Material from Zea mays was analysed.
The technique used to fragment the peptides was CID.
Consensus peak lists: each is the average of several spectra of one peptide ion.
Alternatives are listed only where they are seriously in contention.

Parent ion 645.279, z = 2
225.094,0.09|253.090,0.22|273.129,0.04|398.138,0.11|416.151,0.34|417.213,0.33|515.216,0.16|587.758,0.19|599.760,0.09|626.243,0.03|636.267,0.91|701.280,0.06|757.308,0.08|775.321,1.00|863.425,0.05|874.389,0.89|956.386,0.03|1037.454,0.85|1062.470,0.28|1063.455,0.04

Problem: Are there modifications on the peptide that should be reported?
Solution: Yes, deamidation on N1.

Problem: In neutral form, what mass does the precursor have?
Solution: The neutral mass is 1288.543 Da, from (m/z − 1.00728) × 2.

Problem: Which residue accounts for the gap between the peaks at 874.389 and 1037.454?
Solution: Observed 163.065, residue mass 163.063, matched to tyrosine (Y).

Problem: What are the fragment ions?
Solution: 225.094: a2, 253.090: b2, 398.138: b3-H2O, 416.151: b3, 417.213: y4, 515.216: b4, 587.758: y11^2, 626.243: b5-H2O, 636.267: prec-H2O^2, 701.280: b6, 757.308: y8-H2O, 775.321: y8, 874.389: y9, 1037.454: y10

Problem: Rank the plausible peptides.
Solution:
#1 N[Deamidated]HYVEGGDAGNR (0.99)

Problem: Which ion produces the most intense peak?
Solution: At m/z 775.321 the ion is y8, which denotes the last 8 residues (EGGDAGNR), charge 1+.